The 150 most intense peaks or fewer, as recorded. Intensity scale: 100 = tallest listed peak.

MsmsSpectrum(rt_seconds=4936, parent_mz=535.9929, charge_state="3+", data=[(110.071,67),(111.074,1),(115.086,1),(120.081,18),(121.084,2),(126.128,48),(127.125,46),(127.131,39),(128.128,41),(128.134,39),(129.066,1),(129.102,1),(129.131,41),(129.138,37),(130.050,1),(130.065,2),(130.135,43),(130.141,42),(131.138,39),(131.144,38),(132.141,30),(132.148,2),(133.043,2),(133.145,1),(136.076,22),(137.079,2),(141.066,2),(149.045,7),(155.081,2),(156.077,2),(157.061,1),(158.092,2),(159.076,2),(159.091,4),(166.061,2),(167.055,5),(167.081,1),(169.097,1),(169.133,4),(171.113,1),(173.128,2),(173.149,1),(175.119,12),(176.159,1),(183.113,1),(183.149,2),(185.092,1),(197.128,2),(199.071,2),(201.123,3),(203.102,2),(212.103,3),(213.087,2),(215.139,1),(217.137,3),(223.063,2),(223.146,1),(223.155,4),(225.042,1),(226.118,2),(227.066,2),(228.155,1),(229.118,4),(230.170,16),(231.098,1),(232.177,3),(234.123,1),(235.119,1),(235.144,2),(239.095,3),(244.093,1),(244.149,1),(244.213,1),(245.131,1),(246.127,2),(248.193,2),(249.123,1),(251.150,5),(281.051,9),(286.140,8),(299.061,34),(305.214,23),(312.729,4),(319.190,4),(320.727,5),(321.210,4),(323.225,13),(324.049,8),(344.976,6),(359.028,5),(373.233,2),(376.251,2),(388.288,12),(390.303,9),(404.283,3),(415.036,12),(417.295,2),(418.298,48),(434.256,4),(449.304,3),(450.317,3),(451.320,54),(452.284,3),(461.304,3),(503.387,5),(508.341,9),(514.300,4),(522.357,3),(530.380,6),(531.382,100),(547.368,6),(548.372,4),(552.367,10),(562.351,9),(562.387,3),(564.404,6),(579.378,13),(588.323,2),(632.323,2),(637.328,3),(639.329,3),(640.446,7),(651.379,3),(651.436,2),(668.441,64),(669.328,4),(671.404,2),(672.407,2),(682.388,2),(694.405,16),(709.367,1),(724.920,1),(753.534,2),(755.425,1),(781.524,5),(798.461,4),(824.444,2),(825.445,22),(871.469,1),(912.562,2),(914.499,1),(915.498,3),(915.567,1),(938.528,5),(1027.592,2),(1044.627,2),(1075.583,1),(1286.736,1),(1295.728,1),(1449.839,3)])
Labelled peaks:
110.071	imm(H)
111.074	imm(H) iso1
126.128	reporter ion
127.125	reporter ion
127.131	reporter ion
128.128	reporter ion
128.134	reporter ion
129.131	reporter ion
129.138	reporter ion
130.135	reporter ion
130.141	reporter ion
131.138	reporter ion
131.144	reporter ion
132.141	reporter ion
132.148	reporter ion
133.145	reporter ion
217.137	IM-CO internal
223.155	IH-CO internal
244.093	DQ internal
245.131	IM internal
251.150	IH internal
305.214	cleaved tag
390.303	a1
418.298	b1
451.320	y1
503.387	a2
514.300	b6 2+
531.382	b2
562.351	y2-NH3
579.378	y2
640.446	a3
668.441	b3
694.405	y3
753.534	a4
781.524	b4
825.445	y4
912.562	b5
938.528	y5
1027.592	b6
1075.583	y6
Match: [TMTpro]-LIHIMDQK[TMTpro], 99%
Calculated monoisotopic mass: 1604.9569 Da | Bonds covered: 7 of 7 | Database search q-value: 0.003 | Protein: ATP-dependent RNA helicase DDX42 (Ddx42, Q810A7) | Residues: 312-319 | Protein's organism: Mus musculus | Observed mass: 1604.957 Da | Specificity: one end was not made by the enzyme

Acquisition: Taxonomy: Mus musculus. Sample details: material: chondrocytes; extract: total protein (unenriched); fraction: 06. Peptides were generated by digestion with trypsin. The instrument was Orbitrap Fusion Lumos.